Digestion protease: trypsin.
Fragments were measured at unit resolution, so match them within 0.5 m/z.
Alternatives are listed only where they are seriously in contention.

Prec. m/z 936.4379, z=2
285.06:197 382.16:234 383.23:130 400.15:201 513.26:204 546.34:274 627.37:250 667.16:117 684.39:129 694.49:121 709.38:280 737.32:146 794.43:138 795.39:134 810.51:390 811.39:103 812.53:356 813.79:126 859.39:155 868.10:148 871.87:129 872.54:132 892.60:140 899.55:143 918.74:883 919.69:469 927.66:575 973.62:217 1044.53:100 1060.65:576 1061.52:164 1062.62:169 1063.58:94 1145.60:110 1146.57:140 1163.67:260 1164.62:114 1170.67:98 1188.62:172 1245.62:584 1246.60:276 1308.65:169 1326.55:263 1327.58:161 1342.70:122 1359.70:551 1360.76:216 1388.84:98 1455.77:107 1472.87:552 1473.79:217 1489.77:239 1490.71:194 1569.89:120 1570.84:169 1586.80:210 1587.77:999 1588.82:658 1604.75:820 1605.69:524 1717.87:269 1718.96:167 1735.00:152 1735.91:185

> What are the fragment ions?
y13 1587.77
b13 1604.75
y13 iso1 1588.82
y10 1245.62
y8 1060.65
parent-H2O 2+ 927.66
y12 1472.87
y11 1359.70
b13 iso1 1605.69
y6 810.51
b7 812.53
y5 709.38
y10 iso1 1246.60
y4 546.34
b14 1717.87
b11 1326.55
b10 1163.67
b5 627.37
b12 1489.77
b3-H2O 382.16
y7 973.62
y12 iso1 1473.79
y11 iso1 1360.76
b13-H2O 1586.80
b4 513.26
b3 400.15
b2 285.06
b12 iso1 1490.71
y14 iso1 1735.91
y9 1188.62
b9 1062.62
b11-H2O 1308.65
y13-NH3 1570.84
b14 iso1 1718.96
y8 iso1 1061.52
b11 iso1 1327.58
y14 1735.00
y14 2+ 868.10
b8 899.55
b10-NH3 1146.57
b7-H2O or y13 2+ 794.43
b6 684.39
y11-NH3 1342.70
y13-H2O 1569.89
b10 iso1 1164.62
b10-H2O 1145.60
y12-NH3 1455.77
y6 iso1 811.39
b9-H2O 1044.53
y9-H2O 1170.67
b9 iso1 1063.58

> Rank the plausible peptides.
HFDLNGQSYTYYDLK(+8)
Probability correct: 99%